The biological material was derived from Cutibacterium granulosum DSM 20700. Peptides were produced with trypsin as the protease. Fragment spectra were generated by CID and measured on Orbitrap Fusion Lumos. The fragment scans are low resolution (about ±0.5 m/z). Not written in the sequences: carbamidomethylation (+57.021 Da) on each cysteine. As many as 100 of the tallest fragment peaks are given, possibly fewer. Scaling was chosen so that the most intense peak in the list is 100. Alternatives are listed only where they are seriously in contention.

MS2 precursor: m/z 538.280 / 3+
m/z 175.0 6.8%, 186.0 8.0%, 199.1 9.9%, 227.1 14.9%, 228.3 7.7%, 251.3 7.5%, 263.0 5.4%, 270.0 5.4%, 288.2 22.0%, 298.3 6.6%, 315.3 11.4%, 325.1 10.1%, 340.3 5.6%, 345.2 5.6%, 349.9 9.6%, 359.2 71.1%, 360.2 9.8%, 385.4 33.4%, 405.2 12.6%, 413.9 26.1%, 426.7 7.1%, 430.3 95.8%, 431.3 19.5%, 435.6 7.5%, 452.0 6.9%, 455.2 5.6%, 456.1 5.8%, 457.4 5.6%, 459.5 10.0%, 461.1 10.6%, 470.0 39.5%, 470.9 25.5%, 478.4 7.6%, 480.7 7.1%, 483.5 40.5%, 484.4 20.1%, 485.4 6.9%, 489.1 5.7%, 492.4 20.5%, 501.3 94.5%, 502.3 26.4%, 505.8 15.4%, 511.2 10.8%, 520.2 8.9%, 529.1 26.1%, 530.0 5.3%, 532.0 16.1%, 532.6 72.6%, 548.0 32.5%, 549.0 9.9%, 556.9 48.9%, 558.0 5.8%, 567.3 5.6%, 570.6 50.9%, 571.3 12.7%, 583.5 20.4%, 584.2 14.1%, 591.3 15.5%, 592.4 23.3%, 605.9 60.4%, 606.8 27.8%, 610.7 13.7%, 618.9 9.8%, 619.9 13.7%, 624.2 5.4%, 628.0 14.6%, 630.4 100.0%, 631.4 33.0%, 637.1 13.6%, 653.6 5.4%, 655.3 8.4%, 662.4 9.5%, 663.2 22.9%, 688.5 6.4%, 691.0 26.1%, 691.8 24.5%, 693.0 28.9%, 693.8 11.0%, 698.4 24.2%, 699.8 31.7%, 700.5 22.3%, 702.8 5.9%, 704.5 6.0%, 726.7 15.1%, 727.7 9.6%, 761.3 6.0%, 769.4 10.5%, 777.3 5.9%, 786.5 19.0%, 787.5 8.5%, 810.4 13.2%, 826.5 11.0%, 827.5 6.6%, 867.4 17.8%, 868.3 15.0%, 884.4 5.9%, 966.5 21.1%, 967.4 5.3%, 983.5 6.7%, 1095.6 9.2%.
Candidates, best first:
* QWVHEFGVEAAALR, 99%
Molecular formula: C74H109N21O20
Stretches of unproven order: Q1-H4, E5-F6
Peak identities: y6 at 630.4, y4 at 430.3, y5 at 501.3, parent-H2O^3+ at 532.6, y3 at 359.2, b9^2+ at 556.9, y6 isotope at 631.4, b9-H2O^2+ at 548.0, y5 isotope at 502.3, b10^2+ at 592.4, y2 at 288.2, b8^2+ at 492.4, y4 isotope at 431.3, y8 at 786.5, y10^2+ at 532.0, b11^2+ at 628.0, b6-NH3 at 810.4, y3 isotope at 360.2, b11-H2O^2+ at 618.9, y8 isotope at 787.5, y5^2+ at 251.3, y1 at 175.0, b8 at 983.5, b7 at 884.4